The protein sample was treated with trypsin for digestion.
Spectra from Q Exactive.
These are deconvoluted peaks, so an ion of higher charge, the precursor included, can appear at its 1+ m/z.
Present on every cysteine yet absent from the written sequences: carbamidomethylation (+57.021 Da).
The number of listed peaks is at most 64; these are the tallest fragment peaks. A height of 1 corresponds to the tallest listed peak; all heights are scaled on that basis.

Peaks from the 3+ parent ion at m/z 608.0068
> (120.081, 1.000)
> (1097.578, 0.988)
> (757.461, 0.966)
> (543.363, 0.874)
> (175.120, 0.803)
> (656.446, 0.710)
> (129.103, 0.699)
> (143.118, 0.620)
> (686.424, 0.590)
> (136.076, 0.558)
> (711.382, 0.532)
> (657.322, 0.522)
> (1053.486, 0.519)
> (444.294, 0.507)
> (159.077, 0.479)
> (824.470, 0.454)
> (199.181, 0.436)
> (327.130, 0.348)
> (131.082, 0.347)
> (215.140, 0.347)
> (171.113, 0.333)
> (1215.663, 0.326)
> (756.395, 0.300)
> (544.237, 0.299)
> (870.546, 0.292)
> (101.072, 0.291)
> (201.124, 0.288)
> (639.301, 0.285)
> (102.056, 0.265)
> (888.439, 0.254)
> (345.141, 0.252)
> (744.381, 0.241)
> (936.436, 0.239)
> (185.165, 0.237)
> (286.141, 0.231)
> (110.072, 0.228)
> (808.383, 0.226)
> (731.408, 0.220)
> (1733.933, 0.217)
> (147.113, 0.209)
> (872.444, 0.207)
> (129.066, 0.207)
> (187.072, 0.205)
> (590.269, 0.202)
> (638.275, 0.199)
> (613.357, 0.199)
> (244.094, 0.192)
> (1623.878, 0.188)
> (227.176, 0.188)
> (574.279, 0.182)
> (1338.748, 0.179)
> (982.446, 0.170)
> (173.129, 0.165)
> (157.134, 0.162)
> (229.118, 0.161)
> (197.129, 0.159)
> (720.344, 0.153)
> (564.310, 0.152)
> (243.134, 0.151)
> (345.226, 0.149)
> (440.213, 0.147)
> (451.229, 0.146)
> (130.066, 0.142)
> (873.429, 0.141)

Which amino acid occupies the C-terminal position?
Residue: arginine (R).

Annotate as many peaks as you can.
a1 at 102.056, imm H at 110.072, y1 at 175.120, y3 at 345.226, y4 at 444.294, b4 at 451.229, y5 at 543.363, b5 at 564.310, y6 at 656.446, b9 at 982.446, b10 at 1053.486

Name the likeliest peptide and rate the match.
EAHILSSDEALLVVAVR
Probability: 99%

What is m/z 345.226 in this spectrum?
The signal at m/z 345.226 is annotated y3: the last 3 residues (AVR), charge 1+.